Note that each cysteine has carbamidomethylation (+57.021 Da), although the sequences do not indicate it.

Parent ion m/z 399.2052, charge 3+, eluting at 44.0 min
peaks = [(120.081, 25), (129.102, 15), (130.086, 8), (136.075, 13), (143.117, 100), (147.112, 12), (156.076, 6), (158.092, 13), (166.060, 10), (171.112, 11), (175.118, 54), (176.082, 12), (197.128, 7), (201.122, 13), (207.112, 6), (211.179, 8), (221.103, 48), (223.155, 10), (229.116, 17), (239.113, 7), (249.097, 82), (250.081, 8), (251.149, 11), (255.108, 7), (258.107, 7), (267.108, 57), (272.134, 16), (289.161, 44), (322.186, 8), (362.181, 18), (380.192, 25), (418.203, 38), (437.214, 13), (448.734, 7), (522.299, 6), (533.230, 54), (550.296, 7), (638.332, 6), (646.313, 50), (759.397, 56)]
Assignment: GLEHLLDENR - firm, 99%
Modifications: none
Monoisotopic mass: 1194.5993 Da
Share of listed intensity explained: 77%
Bonds covered: 8 of 9
Taxon: Mus musculus
Neutral mass: 1194.594 Da
Labelled peaks:
  143.12 a2
  158.09 y1-NH3
  171.11 b2
  175.12 y1
  201.12 int(LD-CO)
  223.16 int(HL-CO)
  229.12 int(LD)
  239.11 int(EH-CO)
  249.10 int(EH-H2O)
  251.15 int(HL)
  267.11 int(EH)
  272.13 y2-NH3
  289.16 y2
  362.18 int(LEH-H2O)
  380.19 int(LEH)
  418.20 y3
  437.21 b4
  448.73 y7++
  522.30 a5
  533.23 y4
  550.30 b5
  646.31 y5
  759.40 y6

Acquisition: The sample was prepared from Mus musculus. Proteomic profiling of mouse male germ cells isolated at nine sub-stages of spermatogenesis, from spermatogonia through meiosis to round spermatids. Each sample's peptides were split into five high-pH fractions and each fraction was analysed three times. Cleaved with trypsin. Peptides were fragmented with HCD and the spectra were recorded on Q Exactive HF.